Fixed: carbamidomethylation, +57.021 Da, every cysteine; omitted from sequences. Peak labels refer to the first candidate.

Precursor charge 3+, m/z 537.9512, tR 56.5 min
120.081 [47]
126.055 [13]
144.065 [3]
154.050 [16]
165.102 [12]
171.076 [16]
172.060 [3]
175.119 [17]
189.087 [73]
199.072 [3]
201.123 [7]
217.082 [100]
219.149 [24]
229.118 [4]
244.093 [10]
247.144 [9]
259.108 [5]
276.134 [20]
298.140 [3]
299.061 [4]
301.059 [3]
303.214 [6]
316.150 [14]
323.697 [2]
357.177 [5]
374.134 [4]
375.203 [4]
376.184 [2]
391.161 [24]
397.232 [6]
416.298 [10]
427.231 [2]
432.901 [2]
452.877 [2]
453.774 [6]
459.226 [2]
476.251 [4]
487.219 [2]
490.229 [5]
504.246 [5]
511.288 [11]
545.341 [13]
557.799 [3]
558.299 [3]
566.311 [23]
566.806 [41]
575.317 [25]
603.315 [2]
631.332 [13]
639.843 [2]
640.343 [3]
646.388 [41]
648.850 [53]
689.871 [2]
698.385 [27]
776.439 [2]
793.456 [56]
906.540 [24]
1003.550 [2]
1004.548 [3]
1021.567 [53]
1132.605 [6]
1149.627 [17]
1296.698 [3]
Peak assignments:
y1+	175.119
y2+	303.214
y3+	416.298
y4+	545.341
y5+	646.388
y5++	323.697
y6+	793.456
y6++	397.232
y7+	906.540
y7++	453.774
y8+	1021.567
y8++	511.288
y9+	1149.627
y9++	575.317
y10+	1296.698
y10++	648.850
y10+++	432.901
y11++	698.385
b2+	217.082
b3+	316.150
y8-H2O+	1003.550
y8-NH3+	1004.548
y9-NH3+	1132.605
y9-H2O++	566.311
y9-NH3++	566.806
y10-H2O++	639.843
y10-NH3++	640.343
y11-NH3++	689.871
b2-H2O+	199.072
b3-H2O+	298.140
a2+	189.087
int EV-CO	201.123
int VF-CO	219.149
int EV	229.118
int QD	244.093
int VF	247.144
int FQ	276.134
int QDL	357.177
int VFQ	375.203
int EVF	376.184
int FQD	391.161
int VFQD	490.229
int EVFQ	504.246
imm. F	120.081
Potential peptides:
* SEVFQDLFTELKR: 0.99
Calculated monoisotopic mass: 1610.8304 Da
Precursor mass error: +0.8 ppm
Order taken from the database: S1-E2

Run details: The analysed material came from Homo sapiens. Fragmentation = HCD.